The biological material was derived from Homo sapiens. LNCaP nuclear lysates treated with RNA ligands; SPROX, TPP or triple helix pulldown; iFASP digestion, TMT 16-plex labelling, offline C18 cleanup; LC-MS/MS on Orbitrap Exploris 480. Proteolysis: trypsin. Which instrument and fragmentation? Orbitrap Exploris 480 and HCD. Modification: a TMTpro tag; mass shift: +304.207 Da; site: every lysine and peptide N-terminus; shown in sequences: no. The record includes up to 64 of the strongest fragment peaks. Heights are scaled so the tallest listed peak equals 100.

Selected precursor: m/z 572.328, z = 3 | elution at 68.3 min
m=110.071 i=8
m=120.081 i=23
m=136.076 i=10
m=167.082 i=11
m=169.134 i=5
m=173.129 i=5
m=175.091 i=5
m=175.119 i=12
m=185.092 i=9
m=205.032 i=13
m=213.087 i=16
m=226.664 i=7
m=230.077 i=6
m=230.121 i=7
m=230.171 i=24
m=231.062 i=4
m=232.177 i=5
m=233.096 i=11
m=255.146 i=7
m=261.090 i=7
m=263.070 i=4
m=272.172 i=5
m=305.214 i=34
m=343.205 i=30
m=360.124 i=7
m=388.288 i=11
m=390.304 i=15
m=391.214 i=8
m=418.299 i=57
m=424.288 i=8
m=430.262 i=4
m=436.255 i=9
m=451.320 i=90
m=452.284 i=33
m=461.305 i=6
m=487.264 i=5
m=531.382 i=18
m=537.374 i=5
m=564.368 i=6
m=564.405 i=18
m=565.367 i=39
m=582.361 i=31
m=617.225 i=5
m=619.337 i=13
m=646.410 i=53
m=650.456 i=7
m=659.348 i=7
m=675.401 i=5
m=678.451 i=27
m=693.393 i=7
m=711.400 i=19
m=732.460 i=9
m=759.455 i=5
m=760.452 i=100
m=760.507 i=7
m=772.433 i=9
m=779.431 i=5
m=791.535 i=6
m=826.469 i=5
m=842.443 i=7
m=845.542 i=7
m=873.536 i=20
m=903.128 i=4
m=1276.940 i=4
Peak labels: int DN (230.077), int ME-CO (233.096), int ME (261.090), whole tag (305.214), a1 (390.304), b1 (418.299), y1 (451.320), b2 (531.382), y2 (582.361), b3 (646.410), y3-H2O (693.393), y3 (711.400), a4 (732.460), b4 (760.452), y4 (842.443), a5 (845.542), b5 (873.536)
Assignment: ILDNLMEMK
Probability correct: 99%
Next best: none found
Mods: only the fixed ones; Calculated mass: 1713.9654 Da; Protein: Sec1 family domain-containing protein 1 (SCFD1, Q8WVM8); Residues: 550-558; Neutral mass: 1713.962 Da; Order not fixed by the main ion series: none